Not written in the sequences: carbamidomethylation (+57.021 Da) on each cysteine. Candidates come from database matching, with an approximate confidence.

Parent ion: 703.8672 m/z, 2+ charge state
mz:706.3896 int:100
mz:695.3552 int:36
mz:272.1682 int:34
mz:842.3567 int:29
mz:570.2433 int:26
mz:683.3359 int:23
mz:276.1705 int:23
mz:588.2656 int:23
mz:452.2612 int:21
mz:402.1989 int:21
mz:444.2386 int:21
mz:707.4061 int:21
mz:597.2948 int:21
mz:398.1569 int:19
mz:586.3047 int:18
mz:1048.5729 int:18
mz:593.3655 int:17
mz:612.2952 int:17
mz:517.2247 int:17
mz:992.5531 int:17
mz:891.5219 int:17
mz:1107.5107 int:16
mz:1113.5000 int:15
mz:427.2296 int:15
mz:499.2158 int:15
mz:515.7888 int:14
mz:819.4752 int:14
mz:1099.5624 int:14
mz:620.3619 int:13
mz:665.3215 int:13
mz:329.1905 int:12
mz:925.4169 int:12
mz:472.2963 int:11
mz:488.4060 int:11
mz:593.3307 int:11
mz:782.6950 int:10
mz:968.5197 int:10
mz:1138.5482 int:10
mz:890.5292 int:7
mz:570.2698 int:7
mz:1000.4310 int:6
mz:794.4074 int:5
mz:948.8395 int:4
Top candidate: ADATGTAISFVTPR (confidence 90%)
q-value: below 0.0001
Fragment ions:
- y2, 272.1682
- y4, 472.2963
- b6-H2O, 499.2158
- y10-H2O++, 515.7888
- b6, 517.2247
- b7-H2O, 570.2433
- b7, 588.2656
- b8-H2O, 683.3359
- prec-NH3++, 695.3552
- y6, 706.3896
- y7, 819.4752
- y10, 1048.5729

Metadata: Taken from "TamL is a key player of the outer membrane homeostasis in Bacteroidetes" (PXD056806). Derived from Flavobacterium johnsoniae. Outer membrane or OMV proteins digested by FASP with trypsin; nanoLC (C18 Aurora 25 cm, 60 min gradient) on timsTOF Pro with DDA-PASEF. Recorded for this sample: medium: CYE medium. Peptides were produced with trypsin as the protease. Mass spectrometer: timsTOF Pro.